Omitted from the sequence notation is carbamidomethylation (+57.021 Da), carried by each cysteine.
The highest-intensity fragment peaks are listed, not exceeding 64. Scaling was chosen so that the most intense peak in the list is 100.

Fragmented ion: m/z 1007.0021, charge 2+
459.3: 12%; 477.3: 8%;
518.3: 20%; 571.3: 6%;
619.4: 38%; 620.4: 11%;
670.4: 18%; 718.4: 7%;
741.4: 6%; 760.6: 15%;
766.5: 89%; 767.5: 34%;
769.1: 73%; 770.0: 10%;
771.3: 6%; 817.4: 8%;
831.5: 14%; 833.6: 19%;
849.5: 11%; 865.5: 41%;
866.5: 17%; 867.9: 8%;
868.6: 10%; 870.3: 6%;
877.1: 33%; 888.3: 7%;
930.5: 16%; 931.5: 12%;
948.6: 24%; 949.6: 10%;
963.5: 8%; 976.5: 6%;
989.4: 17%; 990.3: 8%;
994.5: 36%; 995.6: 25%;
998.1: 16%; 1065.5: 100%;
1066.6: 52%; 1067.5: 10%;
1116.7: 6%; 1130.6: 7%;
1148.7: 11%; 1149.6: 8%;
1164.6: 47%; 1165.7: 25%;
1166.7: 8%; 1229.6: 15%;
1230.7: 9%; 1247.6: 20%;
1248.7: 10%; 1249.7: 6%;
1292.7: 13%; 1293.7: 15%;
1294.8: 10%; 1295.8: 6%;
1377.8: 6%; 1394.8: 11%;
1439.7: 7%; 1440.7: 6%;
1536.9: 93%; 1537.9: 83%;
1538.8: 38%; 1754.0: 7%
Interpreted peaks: 518.3 = y5, 619.4 = y6 +T, 766.5 = y7 +F, 865.5 = y8 +V, 994.5 = y9 +E, 1065.5 = y10 +A, 1164.6 = y11 +V, 1292.7 = y12 +Q, 1439.7 = y13 +F, 1536.9 = y14 +P, 769.1 = y14²⁺, 833.6 = y15²⁺ +Q[+0.9840], 877.1 = y16²⁺ +S, 477.3 = b4, 849.5 = b7 +PFQ, 948.6 = b8 +V, 1148.7 = b10 +AE, 1247.6 = b11 +V, 1394.8 = b12 +F, 976.5 = y9-H2O, 867.9 = y16-H2O²⁺, 459.3 = b4-H2O, 831.5 = b7-H2O, 930.5 = b8-H2O, 1130.6 = b10-H2O, 1229.6 = b11-H2O, 1377.8 = b12-NH3, 998.1 = prec-H2O²⁺, 620.4 = y6 isotope, 767.5 = y7 isotope, 866.5 = y8 isotope, 949.6 = b8 isotope, 995.6 = y9 isotope, 1066.6 = y10 isotope, 1149.6 = b10 isotope, 1165.7 = y11 isotope, 1230.7 = b11-H2O isotope, 1248.7 = b11 isotope, 1440.7 = y13 isotope, 1537.9 = y14 isotope
Plausible peptides:
* FLSQ[+0.9840]PFQVAEVFTGQEGK, 0.80
* FLSQPFQ[+0.9840]VAEVFTGQEGK, 0.15
Localization is not certain.
Measured neutral mass: 2011.990 Da

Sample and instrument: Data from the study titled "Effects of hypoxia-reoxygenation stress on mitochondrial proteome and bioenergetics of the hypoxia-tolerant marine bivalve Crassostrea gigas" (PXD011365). The specimen is from Magallana gigas. Protease for the digest: trypsin. Fragment masses are of low resolution, good to about 0.5 m/z.